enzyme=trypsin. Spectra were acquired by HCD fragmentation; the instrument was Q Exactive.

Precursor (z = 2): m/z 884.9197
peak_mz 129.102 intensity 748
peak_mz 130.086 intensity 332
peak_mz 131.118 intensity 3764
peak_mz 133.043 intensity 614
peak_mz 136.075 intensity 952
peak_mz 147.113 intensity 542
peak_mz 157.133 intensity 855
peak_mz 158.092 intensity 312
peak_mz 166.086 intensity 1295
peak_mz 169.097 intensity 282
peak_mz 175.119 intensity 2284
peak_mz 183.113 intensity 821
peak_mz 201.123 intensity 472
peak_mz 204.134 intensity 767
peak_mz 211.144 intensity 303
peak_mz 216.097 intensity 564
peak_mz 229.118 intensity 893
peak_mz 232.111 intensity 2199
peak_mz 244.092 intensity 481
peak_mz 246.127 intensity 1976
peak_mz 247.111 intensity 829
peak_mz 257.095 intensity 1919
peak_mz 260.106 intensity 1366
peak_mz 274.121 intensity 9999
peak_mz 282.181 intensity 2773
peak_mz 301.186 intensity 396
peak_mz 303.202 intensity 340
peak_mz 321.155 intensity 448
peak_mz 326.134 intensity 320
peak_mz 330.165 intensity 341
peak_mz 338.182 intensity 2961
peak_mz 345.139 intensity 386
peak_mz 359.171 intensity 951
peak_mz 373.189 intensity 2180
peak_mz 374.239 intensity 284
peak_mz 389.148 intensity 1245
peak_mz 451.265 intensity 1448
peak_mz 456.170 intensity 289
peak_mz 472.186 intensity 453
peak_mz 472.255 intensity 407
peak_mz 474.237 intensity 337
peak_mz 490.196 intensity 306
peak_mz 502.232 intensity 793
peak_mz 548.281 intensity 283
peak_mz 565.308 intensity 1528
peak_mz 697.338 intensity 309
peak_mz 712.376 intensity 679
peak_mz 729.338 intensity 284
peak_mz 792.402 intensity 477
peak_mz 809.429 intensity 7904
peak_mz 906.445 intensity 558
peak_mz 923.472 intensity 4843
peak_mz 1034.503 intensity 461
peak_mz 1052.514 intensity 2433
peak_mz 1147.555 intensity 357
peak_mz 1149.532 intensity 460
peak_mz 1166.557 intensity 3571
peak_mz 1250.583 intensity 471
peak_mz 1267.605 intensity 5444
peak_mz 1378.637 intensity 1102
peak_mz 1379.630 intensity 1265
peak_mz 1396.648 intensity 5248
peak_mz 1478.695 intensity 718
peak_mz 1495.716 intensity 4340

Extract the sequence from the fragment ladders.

A precursor at m/z 884.9197 with charge 2+ means a neutral mass of 1767.825 Da.

y ions read from the C-terminal end; the starting point is water plus a proton (19.018):
y1 175.119: +156.101 = R
y2 338.182: +163.063 = Y
y3 451.265: +113.083 = L/I
y4 565.308: +114.043 = N
y5 712.376: +147.068 = F
y6 809.429: +97.053 = P
y7 923.472: +114.043 = N
y8 1052.514: +129.042 = E
y9 1166.557: +114.043 = N
y10 1267.605: +101.048 = T
y11 1396.648: +129.043 = E
y12 1495.716: +99.068 = V
Beyond the last y ion, up to the whole peptide (MH+): 273.12 = perhaps C(+57.02) + L/I, or S + W (order unknown)

b series from the N-terminal end, starting value H+ (1.007):
b2 274.121: +273.114 = perhaps C(+57.02) + L/I, or S + W (order unknown)
b3 373.189: +99.068 = V
b4 502.232: +129.043 = E

Partial sequence: [273.114 Da]VETNENPFNLYR. Mass does not tell L from I, so L stands for either.

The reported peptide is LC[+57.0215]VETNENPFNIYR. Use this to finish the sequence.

Gap 273.114 -> LC[+57.0215] (273.115)
Whole peptide: calculated 1767.825 Da, measured 1767.825.

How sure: 99%
Annotated peaks:
C(cam) immonium: 133.04
Y immonium: 136.08
y1-NH3: 158.09
y1: 175.12
int. VE-CO: 201.12
int. TN: 216.10
int. VE: 229.12
int. C[+57.0215]V-CO: 232.11
int. NE: 244.09
a2: 246.13
int. C[+57.0215]V: 260.11
b2: 274.12
y2-NH3: 321.16
int. VET: 330.17
y2: 338.18
int. ETN: 345.14
int. NPF: 359.17
b3: 373.19
int. C[+57.0215]VE: 389.15
y3: 451.27
int. PFNI: 472.26
a4: 474.24
int. C[+57.0215]VET: 490.20
b4: 502.23
y4-NH3: 548.28
y4: 565.31
y5: 712.38
y6-NH3: 792.40
y6: 809.43
y7-NH3: 906.45
y7: 923.47
y8-H2O: 1034.50
y8: 1052.51
y9-NH3: 1149.53
y9: 1166.56
y10-NH3: 1250.58
y10: 1267.61
y11-H2O: 1378.64
y11-NH3: 1379.63
y11: 1396.65
y12-NH3: 1478.70
y12: 1495.72